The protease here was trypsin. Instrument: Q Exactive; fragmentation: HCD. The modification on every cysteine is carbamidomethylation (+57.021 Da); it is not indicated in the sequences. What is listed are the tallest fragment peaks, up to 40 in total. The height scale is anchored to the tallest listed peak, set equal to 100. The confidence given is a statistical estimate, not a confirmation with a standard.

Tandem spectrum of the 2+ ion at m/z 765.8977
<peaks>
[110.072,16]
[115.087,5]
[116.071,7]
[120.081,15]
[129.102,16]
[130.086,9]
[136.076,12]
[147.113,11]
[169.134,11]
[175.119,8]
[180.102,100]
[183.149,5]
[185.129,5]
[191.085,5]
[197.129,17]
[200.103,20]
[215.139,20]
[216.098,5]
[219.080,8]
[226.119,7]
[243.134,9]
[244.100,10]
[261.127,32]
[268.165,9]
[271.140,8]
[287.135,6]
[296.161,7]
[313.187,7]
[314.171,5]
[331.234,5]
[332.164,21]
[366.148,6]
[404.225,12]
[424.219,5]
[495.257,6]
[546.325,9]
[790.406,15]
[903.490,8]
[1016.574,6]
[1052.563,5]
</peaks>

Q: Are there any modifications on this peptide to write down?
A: Yes. To be listed: oxidation on M2.

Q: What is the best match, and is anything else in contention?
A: LM[Oxidation]AFYETISQAIK
Chance of being right: 0.99
Not ruled out: none close

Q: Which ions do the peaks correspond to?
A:
m/z 120.081: imm(F)
m/z 129.102: y1-18
m/z 130.086: y1-17
m/z 136.076: imm(Y)
m/z 147.113: y1
m/z 197.129: b2-64
m/z 261.127: b2
m/z 268.165: b3-64
m/z 287.135: internal SQA
m/z 313.187: internal QAI
m/z 331.234: y3
m/z 332.164: b3
m/z 366.148: internal M[Oxidation]AF
m/z 546.325: y5
m/z 1052.563: y9

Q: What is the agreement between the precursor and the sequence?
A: Calc. m/z 765.8973, error +0.6 ppm.

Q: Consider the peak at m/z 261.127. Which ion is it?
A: The peak at m/z 261.127 is assigned to b2, which represents the first 2 residues (LM), charge 1+.